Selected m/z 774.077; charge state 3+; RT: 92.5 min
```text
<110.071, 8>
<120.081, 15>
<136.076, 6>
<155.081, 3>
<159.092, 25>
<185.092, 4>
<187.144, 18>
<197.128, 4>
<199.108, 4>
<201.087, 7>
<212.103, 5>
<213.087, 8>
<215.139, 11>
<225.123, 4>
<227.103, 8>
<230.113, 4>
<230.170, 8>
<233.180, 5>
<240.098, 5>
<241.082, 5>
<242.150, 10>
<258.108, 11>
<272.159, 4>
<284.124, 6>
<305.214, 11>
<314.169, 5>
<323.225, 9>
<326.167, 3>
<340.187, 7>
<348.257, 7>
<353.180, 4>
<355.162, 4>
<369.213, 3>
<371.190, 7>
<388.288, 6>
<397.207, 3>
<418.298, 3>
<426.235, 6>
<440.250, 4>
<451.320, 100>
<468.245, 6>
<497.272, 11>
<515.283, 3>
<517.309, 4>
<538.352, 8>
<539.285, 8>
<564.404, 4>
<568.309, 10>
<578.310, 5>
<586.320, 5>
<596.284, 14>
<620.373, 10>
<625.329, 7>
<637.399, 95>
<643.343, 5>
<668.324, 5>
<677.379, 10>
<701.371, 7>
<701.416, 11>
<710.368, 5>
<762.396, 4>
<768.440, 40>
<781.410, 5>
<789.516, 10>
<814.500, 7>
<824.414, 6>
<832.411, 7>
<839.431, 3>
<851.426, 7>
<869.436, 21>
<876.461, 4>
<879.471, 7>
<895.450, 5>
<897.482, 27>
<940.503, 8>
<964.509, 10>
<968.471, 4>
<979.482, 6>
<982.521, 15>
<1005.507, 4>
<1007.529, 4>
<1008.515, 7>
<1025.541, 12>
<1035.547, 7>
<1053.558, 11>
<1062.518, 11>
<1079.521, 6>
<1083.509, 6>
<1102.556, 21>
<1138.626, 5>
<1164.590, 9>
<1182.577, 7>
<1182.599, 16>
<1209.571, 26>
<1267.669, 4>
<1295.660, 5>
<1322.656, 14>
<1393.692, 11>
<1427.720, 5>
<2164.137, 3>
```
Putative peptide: TLGTAAAGPELAELQEMWK[TMTpro]
Match confidence: 0.99
Modifications: a TMTpro tag on K19 | Molecular formula: C97[13C]7H167N23[15N]2O32S | Intensity explained: 62% | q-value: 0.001 | Protein match: Spectrin beta chain, non-erythrocytic 2 (Sptbn2, Q9QWN8) | Measured neutral mass: 2319.209 Da | Stretches of unproven order: T1-L2, T4-A6, P9-E10
Labelled peaks:
m/z 155.08: internal GP
m/z 159.09: immonium W
m/z 187.14: a2
m/z 197.13: b2-H2O
m/z 199.11: internal PE-CO
m/z 201.09: internal AE
m/z 212.10: internal GTA-H2O
m/z 215.14: b2
m/z 227.10: internal PE
m/z 230.11: internal GTA
m/z 240.10: internal QE-H2O
m/z 242.15: internal LQ
m/z 258.11: internal QE
m/z 272.16: b3
m/z 284.12: internal GPE
m/z 305.21: whole tag
m/z 314.17: internal ELA
m/z 340.19: internal PEL
m/z 353.18: internal ELQ-H2O
m/z 355.16: internal AGPE
m/z 371.19: internal ELQ
m/z 397.21: internal GPEL
m/z 426.24: b5-H2O
m/z 451.32: y1
m/z 497.27: b6-H2O
m/z 515.28: b6
m/z 568.31: b7-H2O
m/z 586.32: b7
m/z 620.37: y2-NH3
m/z 625.33: b8-H2O
m/z 637.40: y2
m/z 643.34: b8
m/z 768.44: y3
m/z 851.43: b10-H2O
m/z 869.44: b10
m/z 879.47: y4-H2O
m/z 897.48: y4
m/z 964.51: b11-H2O
m/z 982.52: b11
m/z 1007.53: y5-H2O
m/z 1008.52: y5-NH3
m/z 1025.54: y5
m/z 1035.55: b12-H2O
m/z 1053.56: b12
m/z 1138.63: y6
m/z 1164.59: b13-H2O
m/z 1182.60: b13
m/z 1267.67: y7

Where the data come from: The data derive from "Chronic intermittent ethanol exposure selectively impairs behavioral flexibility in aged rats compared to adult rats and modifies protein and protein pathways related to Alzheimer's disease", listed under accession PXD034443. The sample originates from Rattus norvegicus. Recorded for this sample: material: hippocampus; time: aged (70 weeks old at start); tmt mix: ethanol gavage and water gavage rats; fraction: 19. The protein sample was treated with trypsin for digestion. Instrument of acquisition: Q Exactive HF.